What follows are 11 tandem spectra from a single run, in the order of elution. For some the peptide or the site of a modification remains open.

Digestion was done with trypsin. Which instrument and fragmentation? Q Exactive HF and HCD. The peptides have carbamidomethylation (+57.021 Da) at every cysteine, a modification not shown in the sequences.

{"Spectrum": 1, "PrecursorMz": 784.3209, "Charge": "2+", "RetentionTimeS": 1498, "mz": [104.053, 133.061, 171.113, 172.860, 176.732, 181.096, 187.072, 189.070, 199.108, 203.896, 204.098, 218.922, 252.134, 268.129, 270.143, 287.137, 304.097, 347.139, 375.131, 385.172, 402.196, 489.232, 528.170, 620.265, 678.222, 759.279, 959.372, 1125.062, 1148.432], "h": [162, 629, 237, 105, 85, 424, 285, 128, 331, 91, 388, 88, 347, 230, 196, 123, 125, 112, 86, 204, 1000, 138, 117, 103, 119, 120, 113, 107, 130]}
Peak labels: y1 at 133.061; y2 at 204.098; y4 at 402.196; y5 at 489.232; b2 at 189.070; b3 at 304.097; b4 at 375.131; b7 at 678.222; y2-NH3 at 187.072; y3-H2O at 287.137; y4-NH3 at 385.172; b8-H2O at 759.279; b13-H2O at 1148.432; a4 at 347.139; internal PT-CO at 171.113; internal PT-H2O at 181.096; internal PT at 199.108; internal PTA-H2O at 252.134; internal PTA at 270.143; immonium M at 104.053
Matches:
1. MGDADGMVSGSASPTAN (secure)
Molecular formula: C60H98N18O27S2; Precursor mass error: -1.1 ppm; Measured neutral mass: 1566.627 Da; Order not fixed by the main ion series: M1-G2, D5-M7, V8-A12, P14-T15

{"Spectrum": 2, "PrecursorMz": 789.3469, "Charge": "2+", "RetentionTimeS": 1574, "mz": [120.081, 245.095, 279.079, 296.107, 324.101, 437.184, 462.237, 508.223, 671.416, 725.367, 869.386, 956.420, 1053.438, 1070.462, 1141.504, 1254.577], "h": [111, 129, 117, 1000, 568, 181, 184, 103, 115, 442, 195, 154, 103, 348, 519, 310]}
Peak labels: y7 at 869.386; y8 at 956.420; y9 at 1070.462; y10 at 1141.504; y11 at 1254.577; b2 at 324.101; b3 at 437.184; b4 at 508.223; y9-NH3 at 1053.438; a2 at 296.107
Matches:
1. CYIANSGYTNVCR (probable)
Molecular formula: C65H100N20O22S2; Precursor mass error: +1.9 ppm; Measured neutral mass: 1576.679 Da; Order not fixed by the main ion series: C1-Y2, G7-R13

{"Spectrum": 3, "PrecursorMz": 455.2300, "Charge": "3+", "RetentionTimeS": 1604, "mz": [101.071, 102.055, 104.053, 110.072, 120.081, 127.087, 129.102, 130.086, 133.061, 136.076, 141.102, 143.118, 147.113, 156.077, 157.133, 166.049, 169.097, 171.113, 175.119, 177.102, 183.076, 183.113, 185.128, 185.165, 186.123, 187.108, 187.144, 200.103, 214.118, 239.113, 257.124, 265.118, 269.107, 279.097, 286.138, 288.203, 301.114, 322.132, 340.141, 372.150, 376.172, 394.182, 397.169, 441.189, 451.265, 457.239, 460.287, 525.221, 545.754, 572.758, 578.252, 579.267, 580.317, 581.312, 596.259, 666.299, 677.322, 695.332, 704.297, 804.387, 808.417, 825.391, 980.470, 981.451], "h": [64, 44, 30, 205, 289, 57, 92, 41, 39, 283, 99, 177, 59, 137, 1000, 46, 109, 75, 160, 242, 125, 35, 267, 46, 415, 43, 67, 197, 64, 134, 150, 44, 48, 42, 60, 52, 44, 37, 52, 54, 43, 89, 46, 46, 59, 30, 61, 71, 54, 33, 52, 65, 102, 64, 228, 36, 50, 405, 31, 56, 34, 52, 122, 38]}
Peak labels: y1 at 156.077; y2 at 257.124; y3 at 394.182; y4 at 525.221; y5 at 596.259; y6 at 695.332; y7 at 808.417; y9 at 980.470; b2 at 185.128; y2-H2O at 239.113; y3-H2O at 376.172; y5-H2O at 578.252; y6-H2O at 677.322; y10-H2O++ at 545.754; a2 at 157.133; internal VA-CO at 143.118; internal VA at 171.113; internal AQ at 200.103; internal MH at 269.107; internal GDL at 286.138; internal QGD at 301.114; internal AMH at 340.141; internal AQGD at 372.150; internal AMHT at 441.189; immonium Q at 101.071; immonium M at 104.053; immonium H at 110.072
Matches:
1. AIAQGDLVAMHTH (secure)
Molecular formula: C58H94N18O18S; Precursor mass error: -2.4 ppm; Measured neutral mass: 1362.668 Da; Order not fixed by the main ion series: A1-I2, A3-Q4, G5-D6

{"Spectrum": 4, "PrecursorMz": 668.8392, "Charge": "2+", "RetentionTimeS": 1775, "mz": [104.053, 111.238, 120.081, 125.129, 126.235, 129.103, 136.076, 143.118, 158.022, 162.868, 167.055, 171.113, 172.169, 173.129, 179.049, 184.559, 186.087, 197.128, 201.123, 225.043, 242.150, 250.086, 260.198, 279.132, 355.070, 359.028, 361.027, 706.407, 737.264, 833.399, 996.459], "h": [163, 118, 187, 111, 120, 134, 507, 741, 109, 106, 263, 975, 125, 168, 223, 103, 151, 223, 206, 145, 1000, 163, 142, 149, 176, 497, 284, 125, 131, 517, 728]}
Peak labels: y2 at 260.198; y8 at 833.399; y9 at 996.459; b2 at 171.113; b3 at 242.150; y1-H2O at 129.103; a2 at 143.118; immonium Y at 136.076
Matches:
1. GLAVYGENGTDIK (probable)
Molecular formula: C58H93N15O21; Precursor mass error: -2.4 ppm; Measured neutral mass: 1335.664 Da; Order not fixed by the main ion series: G1-L2, G6-D11, I12-K13

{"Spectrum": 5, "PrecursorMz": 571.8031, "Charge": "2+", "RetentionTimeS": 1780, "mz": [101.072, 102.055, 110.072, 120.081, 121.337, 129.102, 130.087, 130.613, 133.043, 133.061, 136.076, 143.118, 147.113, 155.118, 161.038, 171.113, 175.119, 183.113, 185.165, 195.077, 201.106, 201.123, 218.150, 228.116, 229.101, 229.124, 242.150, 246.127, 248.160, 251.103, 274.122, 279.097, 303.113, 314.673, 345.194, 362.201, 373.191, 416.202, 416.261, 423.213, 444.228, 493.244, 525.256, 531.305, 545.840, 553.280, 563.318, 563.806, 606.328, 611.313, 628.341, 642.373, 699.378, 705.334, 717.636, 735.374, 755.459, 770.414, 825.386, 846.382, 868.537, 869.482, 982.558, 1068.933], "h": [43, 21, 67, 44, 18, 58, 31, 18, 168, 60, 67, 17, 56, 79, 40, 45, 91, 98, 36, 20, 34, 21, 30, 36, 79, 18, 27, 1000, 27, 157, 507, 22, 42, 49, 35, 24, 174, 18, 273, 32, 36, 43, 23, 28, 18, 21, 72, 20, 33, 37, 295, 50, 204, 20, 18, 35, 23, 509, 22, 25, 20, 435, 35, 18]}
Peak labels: y1 at 175.119; y4 at 416.261; y6 at 628.341; y6++ at 314.673; y7 at 699.378; y8 at 770.414; y9 at 869.482; b2 at 274.122; b3 at 373.191; b4 at 444.228; y6-NH3 at 611.313; a1 at 133.043; a2 at 246.127; a3 at 345.194; internal VA-CO at 143.118; internal VA at 171.113; internal VAA at 242.150
Matches:
1. CLVAAPDGIAR (secure)
Molecular formula: C48H83N15O15S; Precursor mass error: +0.2 ppm; Measured neutral mass: 1141.592 Da; Order not fixed by the main ion series: C1-L2, P6-D7, G8-A10

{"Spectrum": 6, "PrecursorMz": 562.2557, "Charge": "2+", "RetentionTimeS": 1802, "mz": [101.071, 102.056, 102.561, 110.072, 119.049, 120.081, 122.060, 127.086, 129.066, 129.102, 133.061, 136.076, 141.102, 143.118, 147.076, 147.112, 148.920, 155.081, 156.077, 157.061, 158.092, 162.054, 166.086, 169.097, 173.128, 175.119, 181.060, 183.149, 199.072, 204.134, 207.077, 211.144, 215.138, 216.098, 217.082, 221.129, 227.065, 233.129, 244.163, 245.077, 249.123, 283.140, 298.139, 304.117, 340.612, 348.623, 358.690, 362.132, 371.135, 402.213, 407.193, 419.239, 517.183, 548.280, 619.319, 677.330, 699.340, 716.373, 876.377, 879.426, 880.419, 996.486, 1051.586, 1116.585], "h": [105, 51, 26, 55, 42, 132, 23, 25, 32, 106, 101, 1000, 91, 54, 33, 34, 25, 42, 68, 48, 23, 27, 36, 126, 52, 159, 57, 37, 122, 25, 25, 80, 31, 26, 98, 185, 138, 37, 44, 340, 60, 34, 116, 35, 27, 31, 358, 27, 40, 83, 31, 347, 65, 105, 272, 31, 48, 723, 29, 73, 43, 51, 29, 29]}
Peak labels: y1 at 175.119; y3 at 419.239; y4 at 548.280; y5 at 619.319; y6 at 716.373; y6++ at 358.690; b2 at 245.077; y1-NH3 at 158.092; y3-NH3 at 402.213; y6-NH3 at 699.340; b2-H2O at 227.065; a1 at 102.056; a2 at 217.082; internal PA-CO at 141.102; internal PA at 169.097; internal PAE at 298.139; immonium F at 120.081; immonium Y at 136.076
Matches:
1. EDYPAEPFR (secure)
Molecular formula: C51H70N12O17; Precursor mass error: -1.2 ppm; Measured neutral mass: 1122.497 Da; Order not fixed by the main ion series: E1-D2, P7-F8

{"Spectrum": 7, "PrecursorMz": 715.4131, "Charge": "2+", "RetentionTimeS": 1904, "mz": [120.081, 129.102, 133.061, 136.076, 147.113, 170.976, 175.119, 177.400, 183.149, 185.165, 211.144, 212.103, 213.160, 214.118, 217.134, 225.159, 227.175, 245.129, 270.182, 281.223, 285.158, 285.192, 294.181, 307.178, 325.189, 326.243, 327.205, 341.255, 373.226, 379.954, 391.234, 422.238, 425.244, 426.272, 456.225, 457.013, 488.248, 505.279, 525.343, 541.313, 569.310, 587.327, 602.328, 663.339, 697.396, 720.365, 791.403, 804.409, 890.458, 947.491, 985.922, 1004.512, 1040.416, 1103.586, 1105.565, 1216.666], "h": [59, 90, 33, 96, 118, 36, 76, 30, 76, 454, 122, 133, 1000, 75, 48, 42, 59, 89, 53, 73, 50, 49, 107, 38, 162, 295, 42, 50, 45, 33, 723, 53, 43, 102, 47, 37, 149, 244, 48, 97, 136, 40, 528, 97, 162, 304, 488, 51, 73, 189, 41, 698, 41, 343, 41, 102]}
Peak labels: y1 at 175.119; y7 at 663.339; y8 at 720.365; y9 at 791.403; y10 at 890.458; y11 at 947.491; y12 at 1004.512; y13 at 1103.586; y14 at 1216.666; b2 at 213.160; b3 at 326.243; a2 at 185.165; internal VGG at 214.118; internal LI at 227.175; internal IVG at 270.182; internal GGVA at 285.158; internal IVGG at 327.205
Matches:
1. VLIVGGVAGGASTATR selected as M+1 (secure)
Molecular formula: C61H109N19O20; Measured neutral mass: 1428.812 Da (M+1 peak); Order not fixed by the main ion series: V1-L2, G10-T15

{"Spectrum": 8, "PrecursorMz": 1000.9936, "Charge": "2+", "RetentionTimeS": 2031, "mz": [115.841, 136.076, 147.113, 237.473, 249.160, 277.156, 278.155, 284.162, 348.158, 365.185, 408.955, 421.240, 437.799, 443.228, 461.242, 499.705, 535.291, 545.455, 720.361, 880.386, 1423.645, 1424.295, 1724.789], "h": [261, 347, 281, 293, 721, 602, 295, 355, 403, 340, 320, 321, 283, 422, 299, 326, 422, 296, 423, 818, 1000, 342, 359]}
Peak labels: y1 at 147.113; y2 at 278.155; y3 at 365.185; y5 at 535.291; y7 at 720.361; y8 at 880.386; y13 at 1423.645; b2 at 277.156; y3-NH3 at 348.158; b4-H2O at 461.242; a2 at 249.160; immonium Y at 136.076
Matches:
1. IYTTVTNNTICGQAVSMK (probable)
Molecular formula: C84H141N23O29S2; Precursor mass error: +1.0 ppm; Measured neutral mass: 1999.973 Da; Order not fixed by the main ion series: I1-Y2, T3-V5, T6-I10, G12-Q13, A14-V15

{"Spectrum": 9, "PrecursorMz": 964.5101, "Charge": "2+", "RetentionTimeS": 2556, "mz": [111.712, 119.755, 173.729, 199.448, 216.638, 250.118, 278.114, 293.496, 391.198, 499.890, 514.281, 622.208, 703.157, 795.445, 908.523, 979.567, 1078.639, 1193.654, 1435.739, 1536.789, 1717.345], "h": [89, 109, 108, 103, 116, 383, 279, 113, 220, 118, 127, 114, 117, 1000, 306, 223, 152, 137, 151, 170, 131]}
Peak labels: y5 at 514.281; y8 at 795.445; y9 at 908.523; y10 at 979.567; y11 at 1078.639; y12 at 1193.654; y14 at 1435.739; y15 at 1536.789; b2 at 278.114; b3 at 391.198; a2 at 250.118
Matches:
1. NYITNQDVAIPLAGPANR selected as M+1 (secure)
Molecular formula: C84H135N25O27; Measured neutral mass: 1927.006 Da (M+1 peak); Order not fixed by the main ion series: N1-Y2, N5-Q6, P11-A13, G14-R18

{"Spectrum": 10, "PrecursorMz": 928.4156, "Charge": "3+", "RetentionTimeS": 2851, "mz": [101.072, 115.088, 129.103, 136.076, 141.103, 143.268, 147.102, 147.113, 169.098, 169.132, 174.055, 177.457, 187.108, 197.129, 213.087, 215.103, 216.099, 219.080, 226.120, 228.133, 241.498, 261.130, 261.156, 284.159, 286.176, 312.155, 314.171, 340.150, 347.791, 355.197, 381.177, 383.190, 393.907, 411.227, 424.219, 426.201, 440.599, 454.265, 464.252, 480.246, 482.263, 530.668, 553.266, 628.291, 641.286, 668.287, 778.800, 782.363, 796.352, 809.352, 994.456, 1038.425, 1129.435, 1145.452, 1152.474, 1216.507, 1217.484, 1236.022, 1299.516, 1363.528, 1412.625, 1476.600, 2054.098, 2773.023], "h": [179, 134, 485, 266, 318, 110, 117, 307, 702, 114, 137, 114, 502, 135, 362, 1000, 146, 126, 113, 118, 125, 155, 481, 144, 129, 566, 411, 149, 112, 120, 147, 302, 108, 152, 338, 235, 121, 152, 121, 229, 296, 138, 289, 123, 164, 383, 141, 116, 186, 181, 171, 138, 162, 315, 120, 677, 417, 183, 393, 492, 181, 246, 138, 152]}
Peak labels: y1 at 147.113; y2 at 261.156; y3 at 424.219; y4 at 553.266; y5 at 668.287; y6 at 796.352; y8 at 1145.452; y9 at 1216.507; y10 at 1363.528; y11 at 1476.600; b2 at 215.103; b3 at 314.171; b4 at 411.227; b5 at 482.263; y1-H2O at 129.103; y11-CH4SO at 1412.625; b5-H2O at 464.252; a2 at 187.108; a3 at 286.176; a5 at 454.265; internal PA-CO at 141.103; internal PA at 169.098; internal VP-CO at 169.132; internal VP at 197.129; internal PD at 213.087; internal NT at 216.099; internal M(ox)A at 219.080; internal IM(ox) at 261.130; internal DVP at 312.155; internal PAPD at 381.177; internal DVPA at 383.190; internal PDVN at 426.201; internal PAPDV at 480.246; internal PDVNTN at 641.286; immonium Q at 101.072; immonium Y at 136.076
Matches:
1. VDVPAPDVNTNGQIM(ox)AW(diox)MQDEYNK (uncertain)
2. VDVPAPDVNTNGQIM(ox)AWM(diox)QDEYNK (outside chance)
The doubt is over which residue is modified.
Measured neutral mass: 2782.225 Da

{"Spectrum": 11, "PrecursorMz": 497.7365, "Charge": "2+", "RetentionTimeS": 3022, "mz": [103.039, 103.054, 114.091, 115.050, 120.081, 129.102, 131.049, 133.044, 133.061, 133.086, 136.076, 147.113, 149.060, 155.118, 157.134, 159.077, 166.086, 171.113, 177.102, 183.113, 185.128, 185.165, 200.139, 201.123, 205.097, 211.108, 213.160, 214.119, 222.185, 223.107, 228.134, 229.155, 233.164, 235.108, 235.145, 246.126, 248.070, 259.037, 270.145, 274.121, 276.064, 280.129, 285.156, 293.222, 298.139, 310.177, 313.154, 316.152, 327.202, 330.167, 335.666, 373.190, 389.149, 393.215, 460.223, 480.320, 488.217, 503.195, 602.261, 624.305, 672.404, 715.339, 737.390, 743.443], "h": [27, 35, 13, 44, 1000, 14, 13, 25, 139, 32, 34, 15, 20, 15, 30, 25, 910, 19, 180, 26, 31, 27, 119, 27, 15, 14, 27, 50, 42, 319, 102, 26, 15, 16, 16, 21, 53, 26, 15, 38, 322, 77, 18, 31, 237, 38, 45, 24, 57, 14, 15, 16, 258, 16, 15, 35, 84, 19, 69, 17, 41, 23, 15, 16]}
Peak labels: y1 at 166.086; y2 at 223.107; y3 at 280.129; y4 at 393.215; b2 at 276.064; b3 at 389.149; b4 at 488.217; b5 at 602.261; b6 at 715.339; y2-H2O at 205.097; a2 at 248.070; a4 at 460.223; internal GG at 115.050; internal IG at 171.113; internal LV-CO at 185.165; internal NI-CO at 200.139; internal LV at 213.160; internal VN at 214.119; internal NI at 228.134; internal CL-CO at 246.126; internal CL at 274.121; internal NIG at 285.156; internal LVN at 327.202; internal CLV at 373.190; immonium F at 120.081; immonium C(cam) at 133.044
Matches:
1. DCLVNIGGF (secure)
Molecular formula: C43H67N11O14S; Precursor mass error: -0.5 ppm; Measured neutral mass: 993.458 Da; Order not fixed by the main ion series: D1-C2